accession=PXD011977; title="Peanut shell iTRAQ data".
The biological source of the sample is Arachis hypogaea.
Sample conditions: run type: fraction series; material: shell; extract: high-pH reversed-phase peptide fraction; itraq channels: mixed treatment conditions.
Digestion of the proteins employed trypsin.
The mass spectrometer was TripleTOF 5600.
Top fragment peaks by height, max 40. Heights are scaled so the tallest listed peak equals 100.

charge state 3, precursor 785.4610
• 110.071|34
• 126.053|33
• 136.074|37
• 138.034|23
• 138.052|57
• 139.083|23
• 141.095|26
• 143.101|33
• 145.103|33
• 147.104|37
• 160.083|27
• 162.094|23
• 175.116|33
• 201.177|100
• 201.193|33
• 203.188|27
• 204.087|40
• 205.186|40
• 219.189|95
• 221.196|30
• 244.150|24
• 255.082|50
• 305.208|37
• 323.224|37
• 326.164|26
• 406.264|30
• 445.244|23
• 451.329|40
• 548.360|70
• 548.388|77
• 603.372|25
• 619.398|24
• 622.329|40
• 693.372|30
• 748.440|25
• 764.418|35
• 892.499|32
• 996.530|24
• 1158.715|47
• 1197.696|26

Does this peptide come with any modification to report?
Yes, namely an iTRAQ 8-plex tag on the N-terminus, an iTRAQ 8-plex tag on K6 and an iTRAQ 8-plex tag on K14.

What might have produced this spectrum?
[iTRAQ8plex]-TSEAAK[iTRAQ8plex]PISLEAPK[iTRAQ8plex]
Posterior probability: 0.99

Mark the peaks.
406.264 b1 | 548.360 y2 | 619.398 y3 | 622.329 b3 | 693.372 b4 | 748.440 y4 | 764.418 b5 | 1158.715 y8

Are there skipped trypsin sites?
No.

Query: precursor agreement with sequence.
From the calculated m/z, 785.4734, an error of -15.8 ppm follows.

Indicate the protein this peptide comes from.
UBA domain-containing protein (Ahy_B03g061739, A0A444ZRV1), residues 74 to 87 (other genes whose proteins hold it: 1).